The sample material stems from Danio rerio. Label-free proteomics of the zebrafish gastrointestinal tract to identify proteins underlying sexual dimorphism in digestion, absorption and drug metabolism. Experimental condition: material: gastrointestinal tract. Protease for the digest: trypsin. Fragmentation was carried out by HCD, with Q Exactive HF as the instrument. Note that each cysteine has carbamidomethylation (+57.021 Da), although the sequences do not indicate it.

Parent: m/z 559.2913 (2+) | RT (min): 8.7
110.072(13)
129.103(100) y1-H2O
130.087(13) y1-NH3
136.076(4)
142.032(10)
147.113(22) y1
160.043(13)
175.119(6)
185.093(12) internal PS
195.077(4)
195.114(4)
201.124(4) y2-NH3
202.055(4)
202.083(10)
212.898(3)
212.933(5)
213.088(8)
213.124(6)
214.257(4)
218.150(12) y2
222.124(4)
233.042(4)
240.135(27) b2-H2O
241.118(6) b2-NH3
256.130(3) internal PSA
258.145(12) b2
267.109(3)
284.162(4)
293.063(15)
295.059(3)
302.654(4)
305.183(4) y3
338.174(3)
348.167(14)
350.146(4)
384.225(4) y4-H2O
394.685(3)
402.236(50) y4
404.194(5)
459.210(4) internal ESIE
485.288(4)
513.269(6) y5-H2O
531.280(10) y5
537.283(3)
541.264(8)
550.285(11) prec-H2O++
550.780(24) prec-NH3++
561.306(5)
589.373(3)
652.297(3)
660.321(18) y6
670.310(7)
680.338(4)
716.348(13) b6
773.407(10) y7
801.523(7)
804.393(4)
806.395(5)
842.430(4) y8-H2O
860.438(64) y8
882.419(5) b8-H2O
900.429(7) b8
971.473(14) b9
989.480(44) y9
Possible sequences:
* KESIEEPSAK - 99%
PTMs: none
Chemical formula: C47H80N12O19
Theoretical neutral mass: 1116.5663 Da
Precursor error: +1.6 ppm
Share of listed intensity explained: 70%
Backbone bonds with an ion: 9 of 9
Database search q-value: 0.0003
Protein: Activating signal cointegrator 1 complex subunit 3 (snrnp200, B0S754)
Residues: 1046-1055
Measured neutral mass: 1116.568 Da
Order not shown by the fragments: none